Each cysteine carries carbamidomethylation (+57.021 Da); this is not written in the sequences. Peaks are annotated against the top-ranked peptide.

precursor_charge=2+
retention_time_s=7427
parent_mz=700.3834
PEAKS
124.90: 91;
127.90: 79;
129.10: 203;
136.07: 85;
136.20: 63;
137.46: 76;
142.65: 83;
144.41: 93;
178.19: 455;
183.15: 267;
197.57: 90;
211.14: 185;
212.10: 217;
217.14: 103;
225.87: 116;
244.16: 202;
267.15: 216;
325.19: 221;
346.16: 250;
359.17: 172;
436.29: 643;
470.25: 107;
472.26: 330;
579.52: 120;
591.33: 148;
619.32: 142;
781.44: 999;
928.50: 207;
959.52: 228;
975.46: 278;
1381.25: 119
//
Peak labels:
y3: 346.16
y7: 781.44
y8: 928.50
b3: 359.17
b4: 472.26
b5: 619.32
a2: 217.14
a5: 591.33
internal PNL: 325.19
internal PPLK: 436.29
Best hit: FPNLFPPLKPET (confidence 80%)

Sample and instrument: The material is from Homo sapiens. Sample conditions: material: retinal pigment epithelium, organelle-enriched fraction; clinical group: early AMD (Minnesota Grading System stage 2). Protease: trypsin. For these measurements the instrument was Orbitrap Fusion Lumos.